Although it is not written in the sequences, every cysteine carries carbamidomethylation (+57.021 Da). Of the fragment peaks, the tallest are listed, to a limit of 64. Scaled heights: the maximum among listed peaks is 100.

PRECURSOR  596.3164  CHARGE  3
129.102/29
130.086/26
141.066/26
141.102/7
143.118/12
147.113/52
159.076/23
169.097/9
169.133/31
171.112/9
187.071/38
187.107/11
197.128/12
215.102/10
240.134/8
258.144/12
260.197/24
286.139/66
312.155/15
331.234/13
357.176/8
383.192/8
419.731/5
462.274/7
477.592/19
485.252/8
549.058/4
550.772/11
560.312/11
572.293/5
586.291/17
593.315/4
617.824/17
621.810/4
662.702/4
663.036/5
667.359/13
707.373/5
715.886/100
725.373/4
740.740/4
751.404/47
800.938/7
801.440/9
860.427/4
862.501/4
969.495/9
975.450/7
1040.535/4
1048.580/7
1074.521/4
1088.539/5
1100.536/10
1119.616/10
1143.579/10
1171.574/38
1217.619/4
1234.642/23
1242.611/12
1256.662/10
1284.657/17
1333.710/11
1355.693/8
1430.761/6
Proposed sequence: ADVAPVDAWRIMMALK [99%]
Modified residues: none | Calculated mass: 1785.9270 Da | Precursor mass error: +0.2 ppm | Species: Trichoplusia ni
Assignments:
129.102/29 y1-H2O
130.086/26 y1-NH3
141.066/26 ?
141.102/7 int. AP-CO
143.118/12 int. VA-CO
147.113/52 y1
159.076/23 a2
169.097/9 int. AP
169.133/31 int. PV-CO
171.112/9 int. VA
187.071/38 b2
187.107/11 int. DV-CO
197.128/12 int. PV
215.102/10 int. DV
240.134/8 ?
258.144/12 a3
260.197/24 y2
286.139/66 b3
312.155/15 int. PVD
331.234/13 y3
357.176/8 b4
383.192/8 int. DVAP
419.731/5 ?
462.274/7 y4
477.592/19 ?
485.252/8 ?
549.058/4 ?
550.772/11 ?
560.312/11 y9^2
572.293/5 ?
586.291/17 ?
593.315/4 y5
617.824/17 y10^2
621.810/4 ?
662.702/4 ?
663.036/5 ?
667.359/13 y11^2
707.373/5 y12-NH3^2
715.886/100 y12^2
725.373/4 int. PVDAWR
740.740/4 ?
751.404/47 y13^2
800.938/7 y14^2
801.440/9 y14^2+i
860.427/4 ?
862.501/4 y7
969.495/9 ?
975.450/7 ?
1040.535/4 ?
1048.580/7 y8
1074.521/4 ?
1088.539/5 ?
1100.536/10 ?
1119.616/10 y9
1143.579/10 ?
1171.574/38 ?
1217.619/4 y10-NH3
1234.642/23 y10
1242.611/12 ?
1256.662/10 ?
1284.657/17 ?
1333.710/11 y11
1355.693/8 ?
1430.761/6 y12

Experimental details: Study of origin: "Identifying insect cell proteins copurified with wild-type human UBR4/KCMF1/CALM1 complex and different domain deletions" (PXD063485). The sample comes from Trichoplusia ni. Conditions of this sample: strain: High Five cells; material: purified recombinant human UBR4/KCMF1/CALM1 complex with copurified insect proteins; extract: HisTrap affinity and size-exclusion purification. The proteins underwent trypsin digestion. The mass spectrometer used was Orbitrap Exploris 480, with HCD as the fragmentation method.